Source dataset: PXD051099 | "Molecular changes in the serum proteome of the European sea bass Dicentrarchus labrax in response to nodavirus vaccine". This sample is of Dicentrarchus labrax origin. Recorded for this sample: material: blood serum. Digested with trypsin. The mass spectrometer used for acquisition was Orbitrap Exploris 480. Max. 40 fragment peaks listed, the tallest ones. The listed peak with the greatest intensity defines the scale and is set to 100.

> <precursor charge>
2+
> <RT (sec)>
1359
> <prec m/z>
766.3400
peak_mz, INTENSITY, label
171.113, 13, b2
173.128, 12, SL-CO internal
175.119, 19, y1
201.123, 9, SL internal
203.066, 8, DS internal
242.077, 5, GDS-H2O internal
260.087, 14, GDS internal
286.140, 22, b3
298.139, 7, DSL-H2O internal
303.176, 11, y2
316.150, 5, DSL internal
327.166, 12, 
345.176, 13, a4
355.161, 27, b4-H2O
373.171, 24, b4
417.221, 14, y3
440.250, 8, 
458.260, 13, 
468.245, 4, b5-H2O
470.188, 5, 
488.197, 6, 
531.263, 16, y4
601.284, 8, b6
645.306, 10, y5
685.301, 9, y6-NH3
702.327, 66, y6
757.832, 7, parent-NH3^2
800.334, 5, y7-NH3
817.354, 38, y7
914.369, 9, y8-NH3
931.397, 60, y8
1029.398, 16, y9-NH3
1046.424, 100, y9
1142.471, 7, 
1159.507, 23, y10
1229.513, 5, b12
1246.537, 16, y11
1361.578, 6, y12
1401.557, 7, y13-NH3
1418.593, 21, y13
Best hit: IGDSLDNN(deam)GNNNQR (confidence 0.99)
Formula: C58H94N22O27; Explained intensity: 92%; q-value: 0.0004; Taxon: Dicentrarchus labrax; Residues whose order the peaks leave open: none